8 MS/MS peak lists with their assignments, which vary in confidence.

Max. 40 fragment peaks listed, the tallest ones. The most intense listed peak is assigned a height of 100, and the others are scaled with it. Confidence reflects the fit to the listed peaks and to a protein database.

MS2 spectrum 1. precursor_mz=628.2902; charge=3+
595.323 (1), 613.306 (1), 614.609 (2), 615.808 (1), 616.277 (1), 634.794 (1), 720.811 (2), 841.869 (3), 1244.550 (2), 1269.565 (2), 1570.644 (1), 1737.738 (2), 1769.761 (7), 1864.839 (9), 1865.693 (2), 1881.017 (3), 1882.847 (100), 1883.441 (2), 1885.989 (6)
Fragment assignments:
* 615.808 = y12++
* 720.811 = y14++
* 841.869 = y16++
* 1769.761 = y17
* 1882.847 = precursor
Proposed peptide: LSLEGDHSTPPSAYGSVK, carrying a potassium ion in place of a proton (+37.956 Da) at an undetermined site - 0.40

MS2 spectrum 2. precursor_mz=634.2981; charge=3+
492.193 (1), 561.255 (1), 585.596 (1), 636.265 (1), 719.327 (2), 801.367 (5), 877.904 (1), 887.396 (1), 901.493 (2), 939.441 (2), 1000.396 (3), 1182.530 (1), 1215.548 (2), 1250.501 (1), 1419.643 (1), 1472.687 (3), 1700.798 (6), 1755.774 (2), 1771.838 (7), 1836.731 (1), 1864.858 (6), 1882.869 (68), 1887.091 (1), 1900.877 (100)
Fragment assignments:
* 901.493 = y7
* 1215.548 = y9
* 1472.687 = y11
* 801.367 = y12++
* 1700.798 = y13
* 1771.838 = y14
* 1000.396 = b8
* 719.327 = b12++
* 561.255 = y4-NH3
* 1419.643 = b12-H2O
* 1900.877 = precursor
Proposed peptide: EAVEKEFEPLLNWMK with a calcium ion in place of two protons (+37.947 Da); the site is not settled - 0.90
Protein match: Endoplasmin (HSP90B1, P14625)

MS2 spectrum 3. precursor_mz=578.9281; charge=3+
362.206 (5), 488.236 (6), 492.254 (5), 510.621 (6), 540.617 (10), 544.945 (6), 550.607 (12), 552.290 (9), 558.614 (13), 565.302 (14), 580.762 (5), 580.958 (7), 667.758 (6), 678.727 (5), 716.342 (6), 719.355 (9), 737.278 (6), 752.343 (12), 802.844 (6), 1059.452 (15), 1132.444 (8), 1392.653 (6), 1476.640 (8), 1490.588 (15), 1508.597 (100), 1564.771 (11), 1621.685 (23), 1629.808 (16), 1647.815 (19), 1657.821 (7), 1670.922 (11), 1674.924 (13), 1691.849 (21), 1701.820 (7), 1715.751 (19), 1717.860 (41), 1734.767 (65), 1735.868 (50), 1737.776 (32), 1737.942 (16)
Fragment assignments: no assignments
Proposed peptide: not identified

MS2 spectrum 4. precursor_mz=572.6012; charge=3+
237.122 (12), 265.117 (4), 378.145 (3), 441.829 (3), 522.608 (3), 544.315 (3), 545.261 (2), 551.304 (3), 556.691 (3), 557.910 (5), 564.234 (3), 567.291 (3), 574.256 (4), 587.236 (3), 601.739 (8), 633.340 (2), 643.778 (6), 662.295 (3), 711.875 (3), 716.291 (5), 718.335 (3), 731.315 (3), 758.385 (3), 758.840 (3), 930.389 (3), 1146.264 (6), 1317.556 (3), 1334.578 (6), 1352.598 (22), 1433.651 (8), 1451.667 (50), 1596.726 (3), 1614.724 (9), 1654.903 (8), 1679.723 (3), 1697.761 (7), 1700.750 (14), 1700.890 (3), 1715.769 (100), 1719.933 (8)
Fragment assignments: no assignments
Proposed peptide: no confident match

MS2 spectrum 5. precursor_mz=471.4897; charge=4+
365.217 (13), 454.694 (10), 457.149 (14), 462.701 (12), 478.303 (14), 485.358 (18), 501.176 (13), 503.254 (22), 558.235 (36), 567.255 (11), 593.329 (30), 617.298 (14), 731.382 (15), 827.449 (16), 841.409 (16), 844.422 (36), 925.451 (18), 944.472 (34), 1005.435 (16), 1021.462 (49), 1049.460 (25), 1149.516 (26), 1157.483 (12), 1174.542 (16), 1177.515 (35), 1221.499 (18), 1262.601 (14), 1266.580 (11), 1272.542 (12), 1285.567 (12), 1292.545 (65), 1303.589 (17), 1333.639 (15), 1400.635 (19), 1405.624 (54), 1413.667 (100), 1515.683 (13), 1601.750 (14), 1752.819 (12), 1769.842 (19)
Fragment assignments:
* 365.217 = y3
* 478.303 = y4
* 593.329 = y5
* 1303.589 = y12
* 1400.635 = y13
* 1769.842 = y17
* 1049.460 = b10
* 1177.515 = b12
* 1405.624 = b14
* 1285.567 = y12-H2O
* 1752.819 = y17-NH3
* 1021.462 = a10
Proposed peptide: LAALNPESNTAGLDIFAK and a potassium ion in place of a proton (+37.956 Da), position not fixed by the fragments - 0.40

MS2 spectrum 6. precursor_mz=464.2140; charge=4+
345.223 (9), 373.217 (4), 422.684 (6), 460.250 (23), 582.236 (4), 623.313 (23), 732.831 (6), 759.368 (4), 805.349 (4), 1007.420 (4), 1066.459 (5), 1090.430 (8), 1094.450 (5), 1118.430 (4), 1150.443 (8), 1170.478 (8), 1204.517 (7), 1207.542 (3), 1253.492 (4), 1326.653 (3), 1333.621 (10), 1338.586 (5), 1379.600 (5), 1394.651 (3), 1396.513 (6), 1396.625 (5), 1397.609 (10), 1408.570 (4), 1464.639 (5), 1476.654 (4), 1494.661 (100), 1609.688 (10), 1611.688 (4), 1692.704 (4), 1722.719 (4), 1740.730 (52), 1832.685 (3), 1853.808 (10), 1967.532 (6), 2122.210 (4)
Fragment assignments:
* 345.223 = y3
* 460.250 = y4
* 623.313 = y5
* 1170.478 = y10
* 1397.609 = y12
* 1494.661 = y13
* 1609.688 = y14
* 805.349 = y14++
* 1740.730 = y15
* 1094.450 = b10
* 1379.600 = y12-H2O
* 1476.654 = y13-H2O
* 1722.719 = y15-H2O
* 1066.459 = a10
* 1853.808 = precursor
Proposed peptide: IMDPNIVGSEHYDVAR, carrying a potassium ion in place of a proton (+37.956 Da) at an undetermined site - 0.90
Protein match: ATP synthase F(1) complex subunit beta, mitochondrial (ATP5F1B, P06576)

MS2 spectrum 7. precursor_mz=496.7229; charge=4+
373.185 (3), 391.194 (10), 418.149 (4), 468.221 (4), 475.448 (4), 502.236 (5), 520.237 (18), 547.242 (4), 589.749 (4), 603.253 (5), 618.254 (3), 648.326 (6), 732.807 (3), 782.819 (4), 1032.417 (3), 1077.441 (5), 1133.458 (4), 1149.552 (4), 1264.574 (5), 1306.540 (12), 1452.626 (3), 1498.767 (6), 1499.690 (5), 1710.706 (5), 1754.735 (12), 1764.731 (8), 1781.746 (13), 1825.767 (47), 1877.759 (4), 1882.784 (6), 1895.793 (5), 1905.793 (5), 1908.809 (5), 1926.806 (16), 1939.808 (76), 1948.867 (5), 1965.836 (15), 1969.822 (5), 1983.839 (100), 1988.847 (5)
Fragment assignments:
* 391.194 = y3
* 520.237 = y4
* 648.326 = y5
* 1149.552 = y9
* 547.242 = y13+++
* 1754.735 = y14
* 1825.767 = y15
* 1926.806 = y16
* 418.149 = b8++
* 603.253 = b11++
* 732.807 = b13++
* 373.185 = y3-H2O
* 1908.809 = y16-H2O
* 1983.839 = precursor
Proposed peptide: GTADVTHDLQEMKEESR with a potassium ion in place of a proton (+37.956 Da) (unlocalised) - 0.90
Protein match: Solute carrier family 2, facilitated glucose transporter member 1 (SLC2A1, P11166)

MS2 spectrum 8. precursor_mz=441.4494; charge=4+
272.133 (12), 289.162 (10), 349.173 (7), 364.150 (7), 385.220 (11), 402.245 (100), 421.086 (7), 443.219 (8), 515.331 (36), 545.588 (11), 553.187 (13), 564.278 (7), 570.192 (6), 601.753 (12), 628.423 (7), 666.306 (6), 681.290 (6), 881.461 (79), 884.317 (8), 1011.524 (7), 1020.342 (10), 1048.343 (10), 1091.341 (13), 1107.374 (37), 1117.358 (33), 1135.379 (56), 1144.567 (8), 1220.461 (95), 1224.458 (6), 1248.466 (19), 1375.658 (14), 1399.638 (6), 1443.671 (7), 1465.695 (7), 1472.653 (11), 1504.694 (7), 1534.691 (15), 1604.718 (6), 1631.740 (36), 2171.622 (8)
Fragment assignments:
* 289.162 = y2
* 402.245 = y3
* 515.331 = y4
* 628.423 = y5
* 1144.567 = y9
* 1534.691 = y12
* 1631.740 = y13
* 1048.343 = b8
* 1135.379 = b9
* 1248.466 = b10
* 272.133 = y2-NH3
* 385.220 = y3-NH3
* 564.278 = y9-NH3++
* 1117.358 = b9-H2O
* 1020.342 = a8
* 1107.374 = a9
* 1220.461 = a10
Proposed peptide: MPC[Carbamidomethyl]TEDYLSLILNR, carrying a calcium ion in place of two protons (+37.947 Da) at an undetermined site - 0.90
Protein match: Albumin (ALB, P02769)

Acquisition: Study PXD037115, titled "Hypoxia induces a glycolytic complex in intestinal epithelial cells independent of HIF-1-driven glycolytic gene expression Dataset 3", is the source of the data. The material is from Homo sapiens. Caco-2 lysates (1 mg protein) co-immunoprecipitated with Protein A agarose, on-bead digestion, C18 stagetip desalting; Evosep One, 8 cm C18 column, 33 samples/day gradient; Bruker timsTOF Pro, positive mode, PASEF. Proteins were proteolysed with trypsin. Fragment m/z values are singly charged equivalents where a charge could be assigned, and as recorded otherwise.